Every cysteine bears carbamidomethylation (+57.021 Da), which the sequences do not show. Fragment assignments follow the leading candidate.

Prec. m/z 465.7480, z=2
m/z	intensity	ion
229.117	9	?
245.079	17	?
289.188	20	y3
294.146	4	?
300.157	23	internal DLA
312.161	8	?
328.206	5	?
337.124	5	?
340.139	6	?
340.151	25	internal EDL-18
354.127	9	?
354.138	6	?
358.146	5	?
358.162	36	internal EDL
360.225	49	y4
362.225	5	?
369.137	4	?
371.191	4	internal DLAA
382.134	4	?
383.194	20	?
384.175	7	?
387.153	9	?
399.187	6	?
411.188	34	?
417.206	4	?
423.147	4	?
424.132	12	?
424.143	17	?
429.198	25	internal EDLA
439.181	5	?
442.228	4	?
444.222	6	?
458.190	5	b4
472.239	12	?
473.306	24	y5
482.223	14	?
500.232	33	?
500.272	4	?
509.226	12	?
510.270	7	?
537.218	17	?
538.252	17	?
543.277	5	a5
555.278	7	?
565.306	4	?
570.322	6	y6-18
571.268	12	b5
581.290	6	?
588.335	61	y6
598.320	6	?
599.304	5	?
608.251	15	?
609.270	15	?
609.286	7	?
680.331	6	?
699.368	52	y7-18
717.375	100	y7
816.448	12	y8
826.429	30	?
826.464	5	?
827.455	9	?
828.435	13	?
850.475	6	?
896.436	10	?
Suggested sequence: NVEDLAAAK, secure
Mods: none | Calculated mass: 929.4818 Da | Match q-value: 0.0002 | Precursor neutral mass: 929.481 Da | Stretches of unproven order: A7-K9

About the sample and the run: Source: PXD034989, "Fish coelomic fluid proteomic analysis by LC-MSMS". Cleaved with trypsin. The instrument was timsTOF Pro.